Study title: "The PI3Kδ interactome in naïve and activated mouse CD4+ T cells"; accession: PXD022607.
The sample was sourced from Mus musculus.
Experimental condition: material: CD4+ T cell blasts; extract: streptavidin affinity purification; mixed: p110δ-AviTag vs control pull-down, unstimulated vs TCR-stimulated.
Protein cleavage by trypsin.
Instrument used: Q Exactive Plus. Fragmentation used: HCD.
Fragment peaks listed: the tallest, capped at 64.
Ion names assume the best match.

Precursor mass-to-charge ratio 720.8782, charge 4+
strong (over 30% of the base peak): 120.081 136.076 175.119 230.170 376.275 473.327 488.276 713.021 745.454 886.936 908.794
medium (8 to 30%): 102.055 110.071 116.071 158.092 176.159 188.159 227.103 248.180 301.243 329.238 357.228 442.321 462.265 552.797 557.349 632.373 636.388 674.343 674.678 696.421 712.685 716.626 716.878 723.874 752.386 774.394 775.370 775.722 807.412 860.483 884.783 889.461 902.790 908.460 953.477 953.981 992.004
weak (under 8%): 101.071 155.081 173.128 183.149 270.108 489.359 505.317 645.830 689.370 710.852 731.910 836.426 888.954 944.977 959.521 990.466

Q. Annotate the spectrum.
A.
* 175.12 = y1
* 462.27 = y4
* 632.37 = y6
* 745.45 = y7
* 860.48 = y8
* 888.95 = y14++
* 953.48 = y15++
* 329.24 = b1
* 442.32 = b2
* 557.35 = b3
* 357.23 = b4++
* 488.28 = b6++
* 552.80 = b7++
* 645.83 = b9++
* 674.34 = b13+++
* 712.69 = b14+++
* 902.79 = b20+++
* 158.09 = y1-NH3
* 696.42 = b4-NH3
* 944.98 = b12-NH3++
* 301.24 = a1
* 716.63 = prec-NH3++++
* 102.06 = Imm-E
* 120.08 = Imm-F
* 230.17 = whole tag
* 674.68 = b13+++ M+1
* 716.88 = prec-NH3++++ M+1
* 889.46 = y14++ M+1
* 953.98 = y15++ M+1

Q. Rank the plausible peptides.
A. (tmt)-VIDRFDEGEEEK(tmt)DDLAVSSIR
Confidence: 0.99